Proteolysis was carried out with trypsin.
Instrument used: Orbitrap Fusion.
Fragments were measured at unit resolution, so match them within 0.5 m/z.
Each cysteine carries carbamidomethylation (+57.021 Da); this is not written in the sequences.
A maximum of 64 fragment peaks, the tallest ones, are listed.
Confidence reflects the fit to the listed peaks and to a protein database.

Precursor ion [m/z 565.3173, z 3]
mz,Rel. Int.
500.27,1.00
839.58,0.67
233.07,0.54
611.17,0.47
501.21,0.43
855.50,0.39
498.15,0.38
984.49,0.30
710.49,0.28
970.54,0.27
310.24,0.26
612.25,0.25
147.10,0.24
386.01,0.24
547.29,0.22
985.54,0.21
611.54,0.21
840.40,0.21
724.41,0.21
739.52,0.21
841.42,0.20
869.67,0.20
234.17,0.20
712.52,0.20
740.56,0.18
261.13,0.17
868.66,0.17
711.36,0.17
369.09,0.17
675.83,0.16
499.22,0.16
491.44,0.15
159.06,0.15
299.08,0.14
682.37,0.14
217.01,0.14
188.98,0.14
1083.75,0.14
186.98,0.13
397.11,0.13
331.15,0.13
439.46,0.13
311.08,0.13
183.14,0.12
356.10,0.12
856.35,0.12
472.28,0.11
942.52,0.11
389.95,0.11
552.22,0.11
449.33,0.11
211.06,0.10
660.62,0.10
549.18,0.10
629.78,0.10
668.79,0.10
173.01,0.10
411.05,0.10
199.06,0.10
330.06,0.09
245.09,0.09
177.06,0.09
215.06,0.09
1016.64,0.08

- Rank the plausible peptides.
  {"RVIMPLEMILTSYK": "near certain"}

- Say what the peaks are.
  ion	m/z
y1	147.10
y2	310.24
y3	397.11
a4	472.28
y4	498.15
y4 M+1	499.22
b4	500.27
b4 M+1	501.21
y5	611.17
b6	710.49
b6 M+1	711.36
y6	724.41
b7	839.58
b7 M+1	840.40
y7	855.50
y7 M+1	856.35
b8	970.54
y8	984.49
y8 M+1	985.54
b9	1083.75